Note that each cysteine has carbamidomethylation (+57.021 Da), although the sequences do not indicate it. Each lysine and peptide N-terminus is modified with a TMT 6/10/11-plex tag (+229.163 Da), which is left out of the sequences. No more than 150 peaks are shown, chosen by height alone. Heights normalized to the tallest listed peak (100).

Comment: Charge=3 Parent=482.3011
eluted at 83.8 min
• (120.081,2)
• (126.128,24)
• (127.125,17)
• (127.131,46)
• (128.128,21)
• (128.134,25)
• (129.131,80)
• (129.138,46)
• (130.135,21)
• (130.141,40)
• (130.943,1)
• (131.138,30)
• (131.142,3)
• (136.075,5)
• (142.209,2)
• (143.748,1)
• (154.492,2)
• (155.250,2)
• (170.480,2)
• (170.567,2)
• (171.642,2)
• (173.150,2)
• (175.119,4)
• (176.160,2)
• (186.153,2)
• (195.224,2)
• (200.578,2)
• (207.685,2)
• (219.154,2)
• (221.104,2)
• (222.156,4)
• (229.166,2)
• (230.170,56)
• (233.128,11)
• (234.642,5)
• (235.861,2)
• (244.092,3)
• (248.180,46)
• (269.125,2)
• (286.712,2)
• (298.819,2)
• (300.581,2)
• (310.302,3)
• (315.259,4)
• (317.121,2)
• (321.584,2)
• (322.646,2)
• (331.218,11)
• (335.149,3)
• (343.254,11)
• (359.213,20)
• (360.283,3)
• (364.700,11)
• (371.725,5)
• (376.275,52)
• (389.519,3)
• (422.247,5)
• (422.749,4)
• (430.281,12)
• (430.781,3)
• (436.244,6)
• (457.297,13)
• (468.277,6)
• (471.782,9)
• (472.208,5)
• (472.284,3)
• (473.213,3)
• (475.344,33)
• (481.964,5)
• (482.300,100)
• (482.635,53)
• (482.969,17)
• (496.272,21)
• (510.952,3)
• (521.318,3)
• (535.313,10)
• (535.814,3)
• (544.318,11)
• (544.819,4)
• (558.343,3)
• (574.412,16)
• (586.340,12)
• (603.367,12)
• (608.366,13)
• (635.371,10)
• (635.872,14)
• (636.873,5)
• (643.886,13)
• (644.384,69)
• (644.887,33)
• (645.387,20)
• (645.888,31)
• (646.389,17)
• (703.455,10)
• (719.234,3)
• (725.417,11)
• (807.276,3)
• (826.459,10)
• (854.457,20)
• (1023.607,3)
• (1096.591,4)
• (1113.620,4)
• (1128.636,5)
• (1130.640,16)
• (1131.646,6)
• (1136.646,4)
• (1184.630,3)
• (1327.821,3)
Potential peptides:
* LNEREVVK (prob. 99%)
PTMs: only the fixed ones
Elemental formula: C58[13C]8H115N15[15N]2O18
Share of listed intensity explained: 59%
Bond coverage: 7 of 7
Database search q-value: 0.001
From protein: Heparin cofactor 2 (SERPIND1, P05546)
Protein positions: 315-322
Protein's organism: Homo sapiens
Order not shown by the fragments: none
Peak identities: 376.275 (y1); 475.344 (y2); 574.412 (y3); 703.455 (y4); 430.281 (y5^2+); 343.254 (b1); 457.297 (b2); 586.340 (b3); 371.725 (b4^2+); 436.244 (b5^2+); 535.313 (b7^2+); 725.417 (b4-17); 854.457 (b5-17); 315.259 (a1); 558.343 (a3); 482.300 (precursor^3+); 230.170 (cleaved tag); 126.128 (reporter); 127.125 (reporter); 127.131 (reporter); 128.128 (reporter); 128.134 (reporter); 129.131 (reporter); 129.138 (reporter); 130.135 (reporter); 130.141 (reporter); 131.138 (reporter); 131.142 (reporter); 430.781 (y5^2+ 13C); 482.635 (precursor^3+ 13C); 482.969 (precursor^3+ 13C2); 535.814 (b7^2+ 13C)

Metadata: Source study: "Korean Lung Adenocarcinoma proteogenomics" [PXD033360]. Sample origin: Homo sapiens. Sample conditions: material: lung tissue; clinical group: never-smoker lung adenocarcinoma without EGFR or ALK alteration; extract: tryptic peptides, high-pH reversed-phase fraction, global proteome; fraction: 12. Protease used: trypsin. Precursors were fragmented using HCD; instrument: Q Exactive.